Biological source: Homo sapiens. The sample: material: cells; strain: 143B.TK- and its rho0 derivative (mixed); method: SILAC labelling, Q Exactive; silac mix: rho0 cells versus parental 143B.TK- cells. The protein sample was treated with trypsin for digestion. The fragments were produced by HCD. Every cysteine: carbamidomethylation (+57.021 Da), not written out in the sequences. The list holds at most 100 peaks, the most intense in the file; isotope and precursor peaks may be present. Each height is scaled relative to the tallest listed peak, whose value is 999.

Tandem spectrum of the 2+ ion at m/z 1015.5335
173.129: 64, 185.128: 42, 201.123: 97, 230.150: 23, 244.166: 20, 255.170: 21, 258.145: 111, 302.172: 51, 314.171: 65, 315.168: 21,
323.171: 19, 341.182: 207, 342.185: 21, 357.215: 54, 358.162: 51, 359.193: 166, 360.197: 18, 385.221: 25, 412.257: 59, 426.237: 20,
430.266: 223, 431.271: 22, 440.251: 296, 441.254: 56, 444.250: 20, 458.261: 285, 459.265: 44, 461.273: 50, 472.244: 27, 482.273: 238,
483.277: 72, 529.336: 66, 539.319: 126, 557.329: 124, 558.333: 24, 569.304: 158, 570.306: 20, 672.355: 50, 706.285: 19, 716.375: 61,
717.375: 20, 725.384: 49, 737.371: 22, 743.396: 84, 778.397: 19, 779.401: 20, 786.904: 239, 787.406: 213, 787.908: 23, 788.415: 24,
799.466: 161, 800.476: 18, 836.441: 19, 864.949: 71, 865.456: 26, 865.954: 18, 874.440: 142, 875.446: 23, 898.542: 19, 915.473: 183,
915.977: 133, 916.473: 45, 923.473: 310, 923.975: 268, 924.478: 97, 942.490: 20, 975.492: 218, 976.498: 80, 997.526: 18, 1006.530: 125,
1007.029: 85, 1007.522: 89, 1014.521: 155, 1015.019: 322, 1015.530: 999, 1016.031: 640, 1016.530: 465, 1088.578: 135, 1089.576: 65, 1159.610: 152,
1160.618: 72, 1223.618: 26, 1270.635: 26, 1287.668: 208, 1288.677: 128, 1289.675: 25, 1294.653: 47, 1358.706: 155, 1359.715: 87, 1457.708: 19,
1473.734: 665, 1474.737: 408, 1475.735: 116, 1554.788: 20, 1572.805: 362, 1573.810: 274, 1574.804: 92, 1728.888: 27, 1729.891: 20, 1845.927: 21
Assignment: SLTGVVN(deam)AQALTSAFSPHTK, 99%
Mods: deamidation on N7
Formula: C89H144N24O30
Calculated monoisotopic mass: 2029.0480 Da
Precursor error: +2.2 ppm
Cleavages seen: 15 of 19
Source protein: D-3-phosphoglycerate dehydrogenase (PHGDH, O43175)
Location: 311-330
Taxon: Homo sapiens
Residues whose order the peaks leave open: S1-L2, S13-A14, H18-K20
Assigned peaks:
| m/z | ion |
|---|---|
| 1015.530 | precursor^2+ |
| 1473.734 | y14 |
| 1016.031 | precursor^2+ 13C |
| 1016.530 | precursor^2+ 13C2 |
| 1474.737 | y14 13C |
| 1572.805 | y15 |
| 440.251 | b5-H2O |
| 458.261 | b5 |
| 1573.810 | y15 13C |
| 786.904 | y15^2+ |
| 482.273 | y4 |
| 430.266 | a5 |
| 975.492 | y9 |
| 787.406 | y15^2+ 13C |
| 1287.668 | y12 |
| 341.182 | b4-H2O |
| 915.473 | y18^2+ |
| 359.193 | b4 |
| 569.304 | y5 |
| 1358.706 | y13 |
| 1159.610 | y11 |
| 874.440 | y8 |
| 1088.578 | y10 |
| 915.977 | y18^2+ 13C |
| 1288.677 | y12 13C |
| 539.319 | b6-H2O |
| 1006.530 | precursor-H2O^2+ |
| 557.329 | b6 |
| 1475.735 | y14 13C2 |
| 258.145 | internal-TGV |
| 201.123 | b2 |
| 1574.804 | y15 13C2 |
| 1007.522 | precursor-H2O^2+ 13C2 |
| 1359.715 | y13 13C |
| 1007.029 | precursor-H2O^2+ 13C |
| 743.396 | b8 |
| 976.498 | y9 13C |
| 483.277 | y4 13C |
| 1160.618 | y11 13C |
| 864.949 | y17^2+ |
| 529.336 | a6 |
| 1089.576 | y10 13C |
| 314.171 | internal-VVN(deam) |
| 173.129 | a2 |
| 716.375 | y6 |
| 441.254 | b5-H2O 13C |
| 357.215 | internal-TGVV |
| 302.172 | b3 |
| 672.355 | b7 |
| 725.384 | b8-H2O |
| 916.473 | y18^2+ 13C2 |
| 459.265 | b5 13C |
| 185.128 | internal-AL |
| 1728.888 | y17 |
| 1270.635 | y12-NH3 |
| 865.456 | y17^2+ 13C |
| 385.221 | y3 |
| 1289.675 | y12 13C2 |
| 788.415 | y15^2+ 13C3 |
| 558.333 | b6 13C |
| 875.446 | y8 13C |
| 230.150 | y2-H2O |
| 787.908 | y15^2+ 13C2 |
| 737.371 | y14^2+ |
| 431.271 | a5 13C |
| 342.185 | b4-H2O 13C |
| 570.306 | y5 13C |
| 717.375 | y6 13C |
| 942.490 | b10 |
| 1554.788 | y15-H2O |
| 1729.891 | y17 13C |
| 778.397 | y15-NH3^2+ |
| 836.441 | y16^2+ |
| 865.954 | y17^2+ 13C2 |
| 360.197 | b4 13C |